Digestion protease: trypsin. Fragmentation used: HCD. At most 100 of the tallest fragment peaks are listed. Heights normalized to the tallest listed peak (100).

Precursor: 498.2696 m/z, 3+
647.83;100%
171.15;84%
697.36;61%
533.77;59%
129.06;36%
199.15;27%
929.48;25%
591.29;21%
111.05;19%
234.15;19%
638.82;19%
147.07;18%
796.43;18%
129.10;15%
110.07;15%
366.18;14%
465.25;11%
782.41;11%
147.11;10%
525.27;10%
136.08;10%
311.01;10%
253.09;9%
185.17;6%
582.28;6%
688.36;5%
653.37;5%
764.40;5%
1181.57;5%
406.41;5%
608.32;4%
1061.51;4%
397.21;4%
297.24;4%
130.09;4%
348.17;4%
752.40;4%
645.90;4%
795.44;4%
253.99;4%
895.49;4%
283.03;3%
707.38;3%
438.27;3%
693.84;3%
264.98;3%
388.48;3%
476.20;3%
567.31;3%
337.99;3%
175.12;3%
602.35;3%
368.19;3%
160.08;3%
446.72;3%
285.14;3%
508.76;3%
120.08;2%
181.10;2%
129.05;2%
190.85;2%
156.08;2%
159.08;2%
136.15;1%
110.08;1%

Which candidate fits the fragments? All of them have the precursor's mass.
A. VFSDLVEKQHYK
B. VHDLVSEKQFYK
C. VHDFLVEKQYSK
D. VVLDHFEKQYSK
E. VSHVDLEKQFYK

The peptide is VVLDHFEKQYSK (D). Matching b and y ions: 2 for A, 4 for B, 7 for C, 14 for D and 2 for E.

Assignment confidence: very high
Assigned peaks:
* 147.11 = y_1
* 234.15 = y_2
* 397.21 = y_3
* 525.27 = y_4
* 653.37 = y_5
* 782.41 = y_6
* 929.48 = y_7
* 465.25 = y_7²⁺
* 533.77 = y_8²⁺
* 1181.57 = y_9
* 591.29 = y_9²⁺
* 647.83 = y_10²⁺
* 697.36 = y_11²⁺
* 199.15 = b_2
* 129.10 = y_1-H2O
* 130.09 = y_1-NH3
* 764.40 = y_6-H2O
* 582.28 = y_9-H2O²⁺
* 638.82 = y_10-H2O²⁺
* 688.36 = y_11-H2O²⁺
* 171.15 = a_2
* 253.09 = internal DH
* 285.14 = internal HF
* 366.18 = internal LDH
* 110.07 = Imm-H
* 120.08 = Imm-F
* 136.08 = Imm-Y